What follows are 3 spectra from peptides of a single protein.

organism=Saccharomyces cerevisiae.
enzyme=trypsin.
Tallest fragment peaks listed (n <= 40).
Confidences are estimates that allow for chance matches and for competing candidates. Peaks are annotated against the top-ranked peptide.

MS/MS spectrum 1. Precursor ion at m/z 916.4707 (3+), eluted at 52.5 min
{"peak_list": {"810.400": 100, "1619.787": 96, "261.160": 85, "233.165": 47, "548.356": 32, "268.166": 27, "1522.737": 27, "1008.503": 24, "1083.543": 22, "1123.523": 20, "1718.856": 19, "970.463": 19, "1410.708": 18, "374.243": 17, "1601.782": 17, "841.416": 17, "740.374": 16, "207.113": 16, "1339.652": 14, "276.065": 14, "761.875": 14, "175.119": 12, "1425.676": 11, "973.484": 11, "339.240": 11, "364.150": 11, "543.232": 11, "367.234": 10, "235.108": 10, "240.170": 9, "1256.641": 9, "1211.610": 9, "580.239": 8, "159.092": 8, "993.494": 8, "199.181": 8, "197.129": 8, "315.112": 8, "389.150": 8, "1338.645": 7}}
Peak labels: 175.119 y1 +R, 548.356 y4 +ILF, 1008.503 y8, 1123.523 y9 +D, 1338.645 y11 +SK, 1425.676 y12 +S, 1522.737 y13 +P, 761.875 y13++, 1619.787 y14 +P, 810.400 y14++, 1718.856 y15 +V, 261.160 b2 +IF, 374.243 b3 +L, 1601.782 y14-H2O, 841.416 b7-H2O, 233.165 a2, 197.129 internal-VP, 268.166 internal-PGI, 276.065 internal-DC[Carbamidomethyl], 315.112 internal-C[Carbamidomethyl]PG, 367.234 internal-PGIV, 389.150 internal-IDC[Carbamidomethyl]
Best candidate: IFLIDC[Carbamidomethyl]PGIVPPSSKDSEEDILFR
ID confidence: 99%
Competing matches: n/a

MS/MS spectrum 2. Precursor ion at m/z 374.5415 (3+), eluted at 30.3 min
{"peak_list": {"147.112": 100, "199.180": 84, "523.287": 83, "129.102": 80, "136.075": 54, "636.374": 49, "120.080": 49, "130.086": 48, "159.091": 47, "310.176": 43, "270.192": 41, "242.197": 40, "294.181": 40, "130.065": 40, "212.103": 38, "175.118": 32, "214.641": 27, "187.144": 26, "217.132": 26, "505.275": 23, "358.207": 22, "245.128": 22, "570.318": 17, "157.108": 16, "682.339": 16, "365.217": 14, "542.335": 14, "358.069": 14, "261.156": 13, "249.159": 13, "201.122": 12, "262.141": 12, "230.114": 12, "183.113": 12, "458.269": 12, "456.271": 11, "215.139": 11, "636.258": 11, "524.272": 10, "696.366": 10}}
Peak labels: 147.112 y1 +K, 310.176 y2 +Y, 270.192 b2 +RI, 456.271 b3 +W, 570.318 b4 +N, 129.102 y1-H2O, 130.086 y1-NH3, 242.197 a2, 136.075 immonium Y, 159.091 immonium W
Best candidate: RIWNELYK
ID confidence: 99%
Competing matches: n/a

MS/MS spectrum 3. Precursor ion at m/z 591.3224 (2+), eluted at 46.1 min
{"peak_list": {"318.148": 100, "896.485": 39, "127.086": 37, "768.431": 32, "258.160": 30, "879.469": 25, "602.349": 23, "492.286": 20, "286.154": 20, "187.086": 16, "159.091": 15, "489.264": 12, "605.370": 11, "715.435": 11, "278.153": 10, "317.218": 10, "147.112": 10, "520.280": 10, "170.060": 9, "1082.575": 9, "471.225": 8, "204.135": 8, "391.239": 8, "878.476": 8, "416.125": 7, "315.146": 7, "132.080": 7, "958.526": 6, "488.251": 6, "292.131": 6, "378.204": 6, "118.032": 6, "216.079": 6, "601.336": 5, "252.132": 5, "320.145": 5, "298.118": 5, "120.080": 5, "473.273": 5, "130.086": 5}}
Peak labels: 147.112 y1 +K, 278.153 y2 +M, 391.239 y3 +L, 492.286 y4 +T, 605.370 y5 +I, 768.431 y6 +Y, 896.485 y7 +Q, 1082.575 y8 +W, 286.154 b2 +VW, 130.086 y1-NH3, 878.476 y7-H2O, 879.469 y7-NH3, 258.160 a2, 292.131 internal-QY, 315.146 internal-WQ, 378.204 internal-YIT, 159.091 immonium W
Best candidate: VWQYITLMK
ID confidence: 99%
Competing matches: n/a

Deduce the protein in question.
Nucleolar GTP-binding protein 2 (NOG2, P53742).

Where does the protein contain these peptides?
RIWNELYK (210-217), VWQYITLMK (352-360), IFLIDCPGIVPPSSKDSEEDILFR (362-385).

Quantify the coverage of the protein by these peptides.
Sequence coverage: 41/486 residues, 8%.